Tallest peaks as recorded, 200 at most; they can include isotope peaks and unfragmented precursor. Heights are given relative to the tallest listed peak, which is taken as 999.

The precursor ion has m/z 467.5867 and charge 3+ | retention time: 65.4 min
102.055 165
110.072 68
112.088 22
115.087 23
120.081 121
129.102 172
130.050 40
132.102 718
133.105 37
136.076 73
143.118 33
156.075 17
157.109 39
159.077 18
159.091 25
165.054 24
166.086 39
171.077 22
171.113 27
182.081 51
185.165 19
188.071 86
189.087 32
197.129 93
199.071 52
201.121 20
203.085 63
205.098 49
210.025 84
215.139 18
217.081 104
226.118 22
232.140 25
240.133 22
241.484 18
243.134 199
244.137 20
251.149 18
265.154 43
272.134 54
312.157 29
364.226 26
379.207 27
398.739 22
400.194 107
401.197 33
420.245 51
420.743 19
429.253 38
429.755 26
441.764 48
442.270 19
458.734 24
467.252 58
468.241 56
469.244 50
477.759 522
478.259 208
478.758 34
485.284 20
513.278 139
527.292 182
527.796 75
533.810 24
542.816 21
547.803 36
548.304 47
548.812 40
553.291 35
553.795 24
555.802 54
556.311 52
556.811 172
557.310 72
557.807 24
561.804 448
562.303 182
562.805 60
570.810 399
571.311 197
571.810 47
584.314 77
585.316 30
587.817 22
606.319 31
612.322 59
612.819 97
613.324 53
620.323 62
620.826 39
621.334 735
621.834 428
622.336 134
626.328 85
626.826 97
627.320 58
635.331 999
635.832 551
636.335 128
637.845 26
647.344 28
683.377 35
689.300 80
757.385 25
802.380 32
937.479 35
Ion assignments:
b12++: 635.331
y1: 132.102
b12++ M+1: 635.832
b9++: 477.759
b11-H2O++: 561.804
b11++: 570.810
b9++ M+1: 478.259
y2-H2O: 243.134
b11++ M+1: 571.311
b11-H2O++ M+1: 562.303
b10++: 527.292
E immonium: 102.055
b5: 513.278
b12++ M+2: 636.335
b4: 400.194
internal-SE: 217.081
b12-H2O++ M+1: 626.826
b12-H2O++: 626.328
b6: 584.314
b10++ M+1: 527.796
b11-H2O++ M+2: 562.805
b2: 272.134
y11-H2O++: 556.311
internal-SE-H2O: 199.071
b8++: 420.245
b11++ M+2: 571.810
y1 M+1: 133.105
b7: 683.377
b9-NH3: 937.479
b9++ M+2: 478.758
b4 M+1: 401.197
internal-GL-CO: 143.118
internal-SE-CO: 189.087
b6 M+1: 585.316
internal-GL: 171.113
R-NH3 immonium: 112.088
a5: 485.284
y2-H2O M+1: 244.137
b8++ M+1: 420.743
Best match: RDAGLAVRDVSEL
P(correct): 0.99
Other contenders: none in contention
Elemental formula: C58H101N19O21
Precursor mass error: -2.6 ppm
Cleavages seen: 10 of 12
Precursor neutral mass: 1399.738 Da

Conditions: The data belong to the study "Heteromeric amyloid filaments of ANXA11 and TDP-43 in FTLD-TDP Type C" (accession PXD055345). The analysed material came from Homo sapiens. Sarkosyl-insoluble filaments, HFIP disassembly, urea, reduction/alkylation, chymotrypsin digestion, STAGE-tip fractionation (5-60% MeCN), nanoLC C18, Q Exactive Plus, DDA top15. Recorded for this sample: material: prefrontal cortex, sarkosyl-insoluble filament extract; clinical group: FTLD-TDP type C; extract: sarkosyl-insoluble, chymotrypsin digest; fraction: 1. Digestion was done with chymotrypsin. The mass spectrometer used was Q Exactive Plus, with HCD as the fragmentation method.